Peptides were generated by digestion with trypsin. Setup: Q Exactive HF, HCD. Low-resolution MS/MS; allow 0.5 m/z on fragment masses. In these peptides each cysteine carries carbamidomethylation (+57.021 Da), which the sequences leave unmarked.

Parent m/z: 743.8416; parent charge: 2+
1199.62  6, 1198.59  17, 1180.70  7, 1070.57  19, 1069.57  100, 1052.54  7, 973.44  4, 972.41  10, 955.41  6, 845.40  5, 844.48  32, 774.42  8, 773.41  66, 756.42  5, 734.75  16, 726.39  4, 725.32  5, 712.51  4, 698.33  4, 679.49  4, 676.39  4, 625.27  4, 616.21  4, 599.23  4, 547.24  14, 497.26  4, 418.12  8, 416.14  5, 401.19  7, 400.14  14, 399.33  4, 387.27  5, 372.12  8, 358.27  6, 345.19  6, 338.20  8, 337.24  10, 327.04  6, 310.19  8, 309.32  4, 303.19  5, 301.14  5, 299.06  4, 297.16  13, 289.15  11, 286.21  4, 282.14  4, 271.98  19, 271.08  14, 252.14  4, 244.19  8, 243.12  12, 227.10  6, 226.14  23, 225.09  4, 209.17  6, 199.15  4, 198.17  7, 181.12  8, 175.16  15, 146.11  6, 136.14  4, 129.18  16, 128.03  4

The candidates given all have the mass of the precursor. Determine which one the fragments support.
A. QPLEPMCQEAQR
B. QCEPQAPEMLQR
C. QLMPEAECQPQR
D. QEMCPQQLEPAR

B, namely QCEPQAPEMLQR. The counts of b and y ions that match are 4 for A, 14 for B, 5 for C and 3 for D.

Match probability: 99%
Matched peaks:
| m/z | ion |
|---|---|
| 175.16 | y1 |
| 303.19 | y2 |
| 416.14 | y3 |
| 547.24 | y4 |
| 676.39 | y5 |
| 773.41 | y6 |
| 387.27 | y6(2+) |
| 844.48 | y7 |
| 972.41 | y8 |
| 1069.57 | y9 |
| 1198.59 | y10 |
| 289.15 | b2 |
| 418.12 | b3 |
| 286.21 | y2-NH3 |
| 399.33 | y3-NH3 |
| 756.42 | y6-NH3 |
| 955.41 | y8-NH3 |
| 1052.54 | y9-NH3 |
| 271.08 | b2-H2O |
| 271.98 | b2-NH3 |
| 400.14 | b3-H2O |
| 497.26 | b4-H2O |
| 625.27 | b5-H2O |
| 734.75 | prec-H2O(2+) |
| 774.42 | y6 iso1 |
| 845.40 | y7 iso1 |
| 973.44 | y8 iso1 |
| 1070.57 | y9 iso1 |
| 1199.62 | y10 iso1 |